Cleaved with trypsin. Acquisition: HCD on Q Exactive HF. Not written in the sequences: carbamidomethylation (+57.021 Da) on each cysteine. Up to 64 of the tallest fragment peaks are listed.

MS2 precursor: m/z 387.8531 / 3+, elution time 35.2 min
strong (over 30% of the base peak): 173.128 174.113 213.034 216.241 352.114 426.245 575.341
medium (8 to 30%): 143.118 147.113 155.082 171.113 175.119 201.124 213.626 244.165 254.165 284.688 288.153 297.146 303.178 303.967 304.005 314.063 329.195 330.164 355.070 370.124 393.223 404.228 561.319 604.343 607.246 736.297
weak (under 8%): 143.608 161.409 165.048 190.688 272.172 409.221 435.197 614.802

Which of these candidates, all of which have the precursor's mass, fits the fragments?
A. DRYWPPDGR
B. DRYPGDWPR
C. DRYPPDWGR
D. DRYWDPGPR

D
Matching b and y ions: 2 for A, 3 for B, 2 for C and 7 for D.

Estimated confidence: 99%
Peaks accounted for: {"175.119": "y1", "213.626": "y4^2", "272.172": "y2", "329.195": "y3", "409.221": "y4-17", "426.245": "y4", "435.197": "b3", "736.297": "b5"}